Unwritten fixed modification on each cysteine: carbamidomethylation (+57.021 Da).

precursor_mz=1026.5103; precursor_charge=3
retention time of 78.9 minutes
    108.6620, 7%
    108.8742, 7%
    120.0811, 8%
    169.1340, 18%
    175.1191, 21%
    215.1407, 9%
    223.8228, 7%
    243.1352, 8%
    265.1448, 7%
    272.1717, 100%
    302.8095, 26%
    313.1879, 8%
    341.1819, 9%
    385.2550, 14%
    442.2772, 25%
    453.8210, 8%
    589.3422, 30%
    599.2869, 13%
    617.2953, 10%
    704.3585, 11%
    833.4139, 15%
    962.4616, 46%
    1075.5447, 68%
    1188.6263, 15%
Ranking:
1. GSPVFESPLGLFNATEDGAILEEDFGIPR [90%]
Mods: none | Backbone bonds with an ion: 11 of 28 | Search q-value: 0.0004 | Precursor neutral mass: 3076.509 Da | Order taken from the database: G1-V4, F5-E6, S7-A19, E23-D24
Ions assigned:
120.0811 imm F
175.1191 y1
215.1407 LE-CO internal
243.1352 LE internal
272.1717 y2
313.1879 a4
341.1819 b4
385.2550 y3
442.2772 y4
589.3422 y5
599.2869 b6-H2O
617.2953 b6
833.4139 y7
962.4616 y8
1075.5447 y9
1188.6263 y10

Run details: Protease used: trypsin.